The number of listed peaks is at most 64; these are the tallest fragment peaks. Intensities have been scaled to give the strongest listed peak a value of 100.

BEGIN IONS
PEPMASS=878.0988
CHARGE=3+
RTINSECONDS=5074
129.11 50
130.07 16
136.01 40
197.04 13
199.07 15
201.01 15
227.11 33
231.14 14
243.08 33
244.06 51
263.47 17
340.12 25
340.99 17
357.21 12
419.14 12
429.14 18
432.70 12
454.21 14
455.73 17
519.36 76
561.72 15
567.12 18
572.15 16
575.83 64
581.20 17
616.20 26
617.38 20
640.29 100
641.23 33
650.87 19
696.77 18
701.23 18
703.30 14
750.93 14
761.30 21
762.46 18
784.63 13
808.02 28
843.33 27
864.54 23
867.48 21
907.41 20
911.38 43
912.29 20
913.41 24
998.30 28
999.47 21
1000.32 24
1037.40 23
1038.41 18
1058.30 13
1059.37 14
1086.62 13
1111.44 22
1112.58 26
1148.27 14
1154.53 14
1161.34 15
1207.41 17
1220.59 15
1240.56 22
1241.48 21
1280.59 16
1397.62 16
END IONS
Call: YHQHLTEQLELELSPLEYMMK
Match probability: 99%
Next best: none
Mods: none
Molecular formula: C118H182N28O36S2
Monoisotopic mass: 2631.2713 Da
Intensity explained: 46%
Bond coverage: 12 of 20
Order taken from the database: Y1-Q3, H4-L5, T6-Q8, P15-L16, M19-K21
Fragment matches: 129.11 [y1-H2O+], 136.01 [imm. Y], 340.12 [b5++], 429.14 [b3+], 519.36 [b8++], 572.15 [y4+], 575.83 [b9++], 640.29 [b10++], 696.77 [b11++], 701.23 [y5+], 761.30 [b12++], 911.38 [y7+], 912.29 [y7+ M+1], 998.30 [y8+], 999.47 [y8+ M+1], 1037.40 [b8+], 1038.41 [b8+ M+1], 1111.44 [y9+], 1112.58 [b18++], 1240.56 [y10+], 1241.48 [y10+ M+1]

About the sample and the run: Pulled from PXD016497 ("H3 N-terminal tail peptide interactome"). The sample derives from Xenopus laevis. The sample: material: egg extract; extract: biotinylated H3.3 N-terminal tail peptide pull-down, streptavidin beads. The proteins had been digested by trypsin. MS2 spectra: HCD, acquired on Orbitrap Fusion. Fragment m/z values are accurate only to about 0.5.